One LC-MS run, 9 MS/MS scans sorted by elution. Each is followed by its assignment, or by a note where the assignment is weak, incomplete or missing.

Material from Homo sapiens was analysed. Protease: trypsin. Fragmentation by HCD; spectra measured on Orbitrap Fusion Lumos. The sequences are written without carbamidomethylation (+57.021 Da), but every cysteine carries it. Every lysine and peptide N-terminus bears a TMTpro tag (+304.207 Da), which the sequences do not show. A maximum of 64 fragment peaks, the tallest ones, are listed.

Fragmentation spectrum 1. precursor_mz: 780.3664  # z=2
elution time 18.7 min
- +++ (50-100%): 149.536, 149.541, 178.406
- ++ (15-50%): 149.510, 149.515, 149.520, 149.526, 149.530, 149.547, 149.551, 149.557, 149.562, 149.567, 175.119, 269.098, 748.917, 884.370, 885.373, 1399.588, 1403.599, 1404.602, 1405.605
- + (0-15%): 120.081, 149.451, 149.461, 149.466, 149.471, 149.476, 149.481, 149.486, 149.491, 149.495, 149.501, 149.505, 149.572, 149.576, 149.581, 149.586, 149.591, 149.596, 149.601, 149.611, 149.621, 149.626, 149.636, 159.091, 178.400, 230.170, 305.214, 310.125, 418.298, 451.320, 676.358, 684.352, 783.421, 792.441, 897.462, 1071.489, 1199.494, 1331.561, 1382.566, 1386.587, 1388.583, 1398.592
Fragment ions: 175.119 is y1 +R, 884.370 is y6, 676.358 is b5, 120.081 is immonium F, 159.091 is immonium W, 305.214 is cleaved tag
Top candidate: GGAADCSFWER (confidence 30%)

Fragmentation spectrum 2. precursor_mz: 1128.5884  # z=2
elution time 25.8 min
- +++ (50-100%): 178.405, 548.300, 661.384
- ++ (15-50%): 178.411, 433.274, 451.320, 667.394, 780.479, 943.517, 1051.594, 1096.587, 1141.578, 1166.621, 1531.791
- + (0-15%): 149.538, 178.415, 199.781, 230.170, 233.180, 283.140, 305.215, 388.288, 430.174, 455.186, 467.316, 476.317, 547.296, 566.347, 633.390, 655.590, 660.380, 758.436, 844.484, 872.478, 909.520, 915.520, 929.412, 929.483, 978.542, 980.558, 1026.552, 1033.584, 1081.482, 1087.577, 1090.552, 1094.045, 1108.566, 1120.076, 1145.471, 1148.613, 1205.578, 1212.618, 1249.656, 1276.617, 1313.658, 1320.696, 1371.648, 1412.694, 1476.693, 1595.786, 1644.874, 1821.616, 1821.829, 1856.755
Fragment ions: 451.320 is y1 +K, 566.347 is y2 +D, 667.394 is y3 +T, 780.479 is y4 +I, 909.520 is y5 +E, 980.558 is y6 +A, 1051.594 is y7 +A, 1166.621 is y8 +N[Deamidated], 1313.658 is y9 +M[Oxidation], 1595.786 is y12 +PNA, 433.274 is b1 +Q, 548.300 is b2 +D, 661.384 is b3 +L, 758.436 is b4 +P, 872.478 is b5 +N, 943.517 is b6 +A, 1090.552 is b7 +M[Oxidation], 1205.578 is b8 +N[Deamidated], 1276.617 is b9 +A, 1476.693 is b11 +AE, 1033.584 is y7-H2O, 1148.613 is y8-H2O, 1249.656 is y9-CH4SO, 1320.696 is y10-CH4SO, 1531.791 is y12-CH4SO, 1644.874 is y13-CH4SO, 1026.552 is b7-CH4SO, 1141.578 is b8-CH4SO, 1212.618 is b9-CH4SO, 1412.694 is b11-CH4SO, 633.390 is a3, 844.484 is a5, 915.520 is a6, 1096.587 is parent-CH4SO++, 1120.076 is parent-NH3++, 283.140 is int(PNA), 430.174 is int(PNAM[Oxidation]), 305.215 is cleaved tag
Top candidate: QDLPNAM[Oxidation]N[Deamidated]AAEITDK (confidence 99%)
Intensity explained: 72%; Order not fixed by the main ion series: none

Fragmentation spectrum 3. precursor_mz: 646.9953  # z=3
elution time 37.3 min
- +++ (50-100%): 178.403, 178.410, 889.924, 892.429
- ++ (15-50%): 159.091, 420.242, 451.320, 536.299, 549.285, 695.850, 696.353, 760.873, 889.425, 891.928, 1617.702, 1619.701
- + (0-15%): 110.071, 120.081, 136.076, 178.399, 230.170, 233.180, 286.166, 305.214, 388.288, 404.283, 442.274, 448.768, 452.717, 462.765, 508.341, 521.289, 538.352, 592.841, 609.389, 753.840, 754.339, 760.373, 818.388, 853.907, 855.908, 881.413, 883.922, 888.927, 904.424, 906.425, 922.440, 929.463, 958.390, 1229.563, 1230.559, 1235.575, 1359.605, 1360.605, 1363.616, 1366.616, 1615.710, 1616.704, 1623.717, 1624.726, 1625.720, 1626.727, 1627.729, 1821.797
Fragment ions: no ion series assigned
Top candidate: not identified

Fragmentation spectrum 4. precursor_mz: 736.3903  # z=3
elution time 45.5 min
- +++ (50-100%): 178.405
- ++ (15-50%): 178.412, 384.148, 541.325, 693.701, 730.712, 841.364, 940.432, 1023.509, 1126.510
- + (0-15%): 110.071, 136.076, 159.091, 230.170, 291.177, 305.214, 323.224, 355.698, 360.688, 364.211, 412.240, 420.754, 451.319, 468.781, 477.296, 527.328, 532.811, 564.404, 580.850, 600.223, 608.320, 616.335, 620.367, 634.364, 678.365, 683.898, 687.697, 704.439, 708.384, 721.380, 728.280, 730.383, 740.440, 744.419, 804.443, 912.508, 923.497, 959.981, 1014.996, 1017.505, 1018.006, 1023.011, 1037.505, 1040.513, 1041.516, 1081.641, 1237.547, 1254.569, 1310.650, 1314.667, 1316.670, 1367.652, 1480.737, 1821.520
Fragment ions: 600.223 is y5, 728.280 is y6 +Q, 841.364 is y7 +L, 940.432 is y8 +V, 1126.510 is y9 +W, 1254.569 is y10 +Q, 1367.652 is y11 +L, 1480.737 is y12 +I, 364.211 is b3++ +RHE, 420.754 is b4++ +I, 477.296 is b5++ +L, 1081.641 is b6 +Q, 541.325 is b6++, 634.364 is b7++ +W, 683.898 is b8++ +V, 740.440 is b9++ +L, 923.497 is b12++ +QTD[Cation:Na], 1237.547 is y10-NH3, 291.177 is b2-NH3++, 355.698 is b3-NH3++, 412.240 is b4-NH3++, 468.781 is b5-NH3++, 532.811 is b6-NH3++, 730.383 is parent-H2O+++, 730.712 is parent-NH3+++, 110.071 is immonium H, 159.091 is immonium W, 305.214 is cleaved tag
Top candidate: RHEILQWVLQTDSQQ with a sodium ion in place of a proton (+21.982 Da); the site is not settled (confidence 90%)
Protein match: Leucine-rich repeat-containing protein 59 (LRRC59, Q96AG4)

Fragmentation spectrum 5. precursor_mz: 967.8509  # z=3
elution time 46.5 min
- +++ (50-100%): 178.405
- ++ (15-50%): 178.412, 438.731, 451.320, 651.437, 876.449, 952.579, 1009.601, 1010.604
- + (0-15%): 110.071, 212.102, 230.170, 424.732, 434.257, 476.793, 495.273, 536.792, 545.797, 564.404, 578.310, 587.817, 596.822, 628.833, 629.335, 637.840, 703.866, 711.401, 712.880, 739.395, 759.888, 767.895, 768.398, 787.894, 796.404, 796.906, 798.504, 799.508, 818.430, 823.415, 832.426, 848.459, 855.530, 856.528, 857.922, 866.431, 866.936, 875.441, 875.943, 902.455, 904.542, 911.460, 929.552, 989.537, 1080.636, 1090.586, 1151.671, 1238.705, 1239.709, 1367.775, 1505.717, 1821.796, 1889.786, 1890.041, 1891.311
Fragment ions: 451.320 is y1 +K, 564.404 is y2 +L, 651.437 is y3 +S, 798.504 is y4 +F, 855.530 is y5 +G, 952.579 is y6 +P, 476.793 is y6++, 1009.601 is y7 +G, 1080.636 is y8 +A, 1151.671 is y9 +A, 1238.705 is y10 +S, 434.257 is b1 +E, 739.395 is b4 +TGF, 876.449 is b5 +H, 438.731 is b5++, 989.537 is b6 +L, 495.273 is b6++, 1090.586 is b7 +T, 545.797 is b7++, 703.866 is b10++ +TTN, 767.895 is b11++ +Q, 796.404 is b12++ +G, 875.441 is b14++ +AS, 536.792 is b7-H2O++, 637.840 is b9-H2O++, 787.894 is b12-NH3++, 823.415 is b13-NH3++, 866.431 is b14-H2O++, 711.401 is a4, 848.459 is a5, 212.102 is int(GPG), 110.071 is immonium H, 768.398 is b11++ iso1, 796.906 is b12++ iso1, 799.508 is y4 iso1, 856.528 is y5 iso1, 866.936 is b14-H2O++ iso1, 875.943 is b14++ iso1, 1010.604 is y7 iso1, 1239.709 is y10 iso1
Top candidate: ETGFHLTTTNQGASAAGPGFSLK as its M+1 isotope (confidence 90%)
Intensity explained: 59%; Order not fixed by the main ion series: T2-F4, T8-N10

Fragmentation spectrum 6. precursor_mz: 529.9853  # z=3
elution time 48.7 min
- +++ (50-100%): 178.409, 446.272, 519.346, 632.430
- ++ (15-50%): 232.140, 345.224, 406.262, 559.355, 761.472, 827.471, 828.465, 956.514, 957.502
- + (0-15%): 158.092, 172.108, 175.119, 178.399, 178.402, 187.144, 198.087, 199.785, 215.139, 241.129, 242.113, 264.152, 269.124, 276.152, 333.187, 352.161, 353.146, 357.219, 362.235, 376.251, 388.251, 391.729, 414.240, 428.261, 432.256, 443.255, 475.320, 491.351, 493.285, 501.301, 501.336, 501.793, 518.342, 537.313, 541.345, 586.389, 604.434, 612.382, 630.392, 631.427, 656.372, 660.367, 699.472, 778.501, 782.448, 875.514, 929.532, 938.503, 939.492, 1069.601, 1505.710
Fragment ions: 175.119 is y1 +R, 232.140 is y2 +G, 345.224 is y3 +I, 446.272 is y4 +T, 559.355 is y5 +I, 630.392 is y6 +A, 357.219 is y7++ +T[Dehydrated], 827.471 is y8 +N, 414.240 is y8++, 956.514 is y9 +E, 1069.601 is y10 +L, 406.262 is b1 +T, 519.346 is b2 +L, 632.430 is b3 +L, 761.472 is b4 +E, 875.514 is b5 +N, 158.092 is y1-NH3, 428.261 is y4-H2O, 541.345 is y5-H2O, 612.382 is y6-H2O, 938.503 is y9-H2O, 939.492 is y9-NH3, 501.336 is b2-H2O, 491.351 is a2, 604.434 is a3, 187.144 is int(IT-CO), 198.087 is int(NT[Dehydrated]), 215.139 is int(IT), 269.124 is int(NT[Dehydrated]A)
Top candidate: TLLENT[Dehydrated]AITIGR (confidence 90%)
Intensity explained: 64%; Protein match: Transportin-1 (TNPO1, Q92973); Order not fixed by the main ion series: none

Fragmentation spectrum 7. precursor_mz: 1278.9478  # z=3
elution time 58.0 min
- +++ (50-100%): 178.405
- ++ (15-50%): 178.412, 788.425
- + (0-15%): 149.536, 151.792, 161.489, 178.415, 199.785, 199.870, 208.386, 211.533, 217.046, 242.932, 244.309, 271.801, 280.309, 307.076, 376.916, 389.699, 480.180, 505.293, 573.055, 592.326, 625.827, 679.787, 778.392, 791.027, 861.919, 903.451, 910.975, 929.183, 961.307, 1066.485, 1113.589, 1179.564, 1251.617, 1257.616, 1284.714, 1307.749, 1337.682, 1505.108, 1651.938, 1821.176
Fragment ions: 788.425 is y7, 903.451 is y8 +D, 1113.589 is y10 +PL, 625.827 is y11++ +H, 1337.682 is y12 +S, 505.293 is b2 +AE, 592.326 is b3 +S, 778.392 is b5 +GE, 1066.485 is b7 +CQ, 1179.564 is b8 +L
Top candidate: AESGECQLSTQNLIQM[Oxidation]AAEDSHPLDPTSQLSR as its M+1 isotope (confidence 90%)
Intensity explained: 21%; Protein match: Isoform 5 of Synaptotagmin-like protein 2 (SYTL2, Q9HCH5-7); Order not fixed by the main ion series: A1-E2, G4-E5, C6-Q7, S9-D20, P23-L24, P26-R32

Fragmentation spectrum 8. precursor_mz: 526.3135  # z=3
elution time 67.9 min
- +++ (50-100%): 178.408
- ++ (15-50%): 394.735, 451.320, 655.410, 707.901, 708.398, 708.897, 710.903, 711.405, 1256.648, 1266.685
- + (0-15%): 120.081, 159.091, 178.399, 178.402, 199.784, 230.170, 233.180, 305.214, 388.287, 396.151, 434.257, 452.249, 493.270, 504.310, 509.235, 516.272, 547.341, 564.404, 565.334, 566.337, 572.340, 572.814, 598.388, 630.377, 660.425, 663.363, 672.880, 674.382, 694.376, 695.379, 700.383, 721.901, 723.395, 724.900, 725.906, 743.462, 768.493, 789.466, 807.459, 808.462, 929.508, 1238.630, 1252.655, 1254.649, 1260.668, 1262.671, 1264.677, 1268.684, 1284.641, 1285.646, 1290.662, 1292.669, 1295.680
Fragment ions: no ion series assigned
Top candidate: unknown

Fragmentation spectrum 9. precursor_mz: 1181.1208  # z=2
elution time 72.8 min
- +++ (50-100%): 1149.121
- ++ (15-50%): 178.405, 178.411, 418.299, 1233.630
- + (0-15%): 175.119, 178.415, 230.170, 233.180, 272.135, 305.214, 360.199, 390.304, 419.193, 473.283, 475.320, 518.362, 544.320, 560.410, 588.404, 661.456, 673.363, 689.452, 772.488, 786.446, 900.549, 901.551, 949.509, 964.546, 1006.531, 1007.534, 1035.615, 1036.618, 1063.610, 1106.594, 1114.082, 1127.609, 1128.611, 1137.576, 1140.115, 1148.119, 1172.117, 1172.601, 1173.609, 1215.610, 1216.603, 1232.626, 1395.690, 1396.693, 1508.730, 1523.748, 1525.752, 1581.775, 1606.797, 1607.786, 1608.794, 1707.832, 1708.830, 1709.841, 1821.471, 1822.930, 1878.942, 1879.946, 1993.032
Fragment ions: 175.119 is y1 +R, 360.199 is y3 +AN, 473.283 is y4 +L, 544.320 is y5 +A, 673.363 is y6 +E, 786.446 is y7 +L, 949.509 is y8 +Y, 1006.531 is y9 +G, 1232.626 is y11 +PE, 1395.690 is y12 +Y, 1523.748 is y13 +Q, 418.299 is b1 +L, 475.320 is b2 +G, 588.404 is b3 +L, 689.452 is b4 +T, 964.546 is b6 +M[Oxidation]Q, 1127.609 is b7 +Y, 272.135 is y2-NH3, 1215.610 is y11-NH3, 1707.832 is y15-CH4SO, 772.488 is b5-CH4SO, 900.549 is b6-CH4SO, 1063.610 is b7-CH4SO, 390.304 is a1, 560.410 is a3, 661.456 is a4, 1148.119 is parent-CH4SO++, 419.193 is int(GLTM[Oxidation]), 305.214 is cleaved tag, 901.551 is b6-CH4SO iso1, 1007.534 is y9 iso1, 1128.611 is b7 iso1, 1216.603 is y11-NH3 iso1, 1233.630 is y11 iso1, 1396.693 is y12 iso1, 1708.830 is y15-CH4SO iso1, 1709.841 is y15-CH4SO iso2
Top candidate: LGLTM[Oxidation]QYPEGYLEALANR as its M+2 isotope (confidence 99%)
Intensity explained: 50%; Protein match: E3 ubiquitin-protein ligase UHRF1 (UHRF1, Q96T88); Order not fixed by the main ion series: P8-E9, A16-N17